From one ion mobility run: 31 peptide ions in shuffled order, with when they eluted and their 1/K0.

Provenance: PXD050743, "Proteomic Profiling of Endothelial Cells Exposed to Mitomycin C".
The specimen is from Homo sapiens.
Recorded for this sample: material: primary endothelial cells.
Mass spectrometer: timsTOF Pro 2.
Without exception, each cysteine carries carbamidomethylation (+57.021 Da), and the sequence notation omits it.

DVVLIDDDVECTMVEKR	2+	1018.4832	38.5	1.213
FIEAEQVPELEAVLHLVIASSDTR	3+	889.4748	63.0	1.016
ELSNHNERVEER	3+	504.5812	6.1	0.794
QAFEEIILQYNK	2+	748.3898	44.4	1.018
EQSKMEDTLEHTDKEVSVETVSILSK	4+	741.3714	41.2	0.988
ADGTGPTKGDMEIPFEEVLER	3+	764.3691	51.1	0.907
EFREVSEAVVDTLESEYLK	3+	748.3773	56.4	1.005
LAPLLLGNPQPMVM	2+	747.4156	60.8	1.076
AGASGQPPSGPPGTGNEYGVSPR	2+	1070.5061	17.2	1.154
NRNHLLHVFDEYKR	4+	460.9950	19.0	0.767
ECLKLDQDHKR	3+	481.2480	7.1	0.774
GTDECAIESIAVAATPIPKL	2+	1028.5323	56.8	1.186
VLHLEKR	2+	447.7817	7.3	0.810
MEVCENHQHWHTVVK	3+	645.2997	12.0	0.885
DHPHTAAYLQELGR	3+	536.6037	20.4	0.785
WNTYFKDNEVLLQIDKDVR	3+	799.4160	47.7	1.037
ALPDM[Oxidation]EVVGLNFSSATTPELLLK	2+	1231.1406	59.3	1.339
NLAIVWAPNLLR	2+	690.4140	58.9	0.969
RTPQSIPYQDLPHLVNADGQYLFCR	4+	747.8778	50.7	0.982
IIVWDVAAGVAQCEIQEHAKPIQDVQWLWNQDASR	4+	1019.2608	60.7	1.085
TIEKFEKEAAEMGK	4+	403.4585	18.5	0.769
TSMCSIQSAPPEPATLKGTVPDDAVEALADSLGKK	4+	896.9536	53.1	1.107
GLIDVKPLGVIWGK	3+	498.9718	53.8	0.767
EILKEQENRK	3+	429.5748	6.4	0.736
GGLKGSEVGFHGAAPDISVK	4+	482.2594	24.8	0.861
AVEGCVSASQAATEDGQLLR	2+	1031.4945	26.7	1.205
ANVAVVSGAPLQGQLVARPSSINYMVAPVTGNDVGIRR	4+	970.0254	50.1	1.140
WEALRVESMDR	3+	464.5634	25.7	0.756
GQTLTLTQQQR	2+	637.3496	14.3	0.953
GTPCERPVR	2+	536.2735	6.3	0.857
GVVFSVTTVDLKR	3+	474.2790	36.0	0.796